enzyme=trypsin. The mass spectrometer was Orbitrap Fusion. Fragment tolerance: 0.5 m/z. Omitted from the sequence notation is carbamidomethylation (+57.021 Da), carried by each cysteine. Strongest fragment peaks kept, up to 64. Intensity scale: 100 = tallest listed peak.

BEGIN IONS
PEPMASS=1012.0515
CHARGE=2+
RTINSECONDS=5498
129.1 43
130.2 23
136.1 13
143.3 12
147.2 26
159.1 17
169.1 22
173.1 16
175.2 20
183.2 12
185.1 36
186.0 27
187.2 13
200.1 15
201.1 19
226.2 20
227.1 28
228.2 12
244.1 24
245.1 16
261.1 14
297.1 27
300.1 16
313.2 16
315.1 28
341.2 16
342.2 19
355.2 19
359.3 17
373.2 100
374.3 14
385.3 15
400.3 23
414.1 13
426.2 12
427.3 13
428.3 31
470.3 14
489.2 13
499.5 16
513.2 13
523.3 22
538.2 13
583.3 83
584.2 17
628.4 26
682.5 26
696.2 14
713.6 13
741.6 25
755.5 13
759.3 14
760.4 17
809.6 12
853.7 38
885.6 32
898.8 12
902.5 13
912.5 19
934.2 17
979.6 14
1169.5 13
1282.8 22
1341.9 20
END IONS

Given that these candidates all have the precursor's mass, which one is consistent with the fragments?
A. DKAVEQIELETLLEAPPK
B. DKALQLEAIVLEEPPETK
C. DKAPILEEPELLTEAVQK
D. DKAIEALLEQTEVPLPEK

The answer is D. The b and y ion matches total 8 for A, 4 for B, 5 for C and 13 for D.

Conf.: 0.99
Peak labels: y1 (147.2); y3 (373.2); y5 (583.3); y6 (682.5); y8 (912.5); y10 (1169.5); y11 (1282.8); b2 (244.1); b3 (315.1); b4 (428.3); b6 (628.4); b7 (741.6); y1-18 (129.1); y3-18 (355.2); b2-18 (226.2); b2-17 (227.1); b3-18 (297.1); a4 (400.3); y3 13C (374.3); y5 13C (584.2)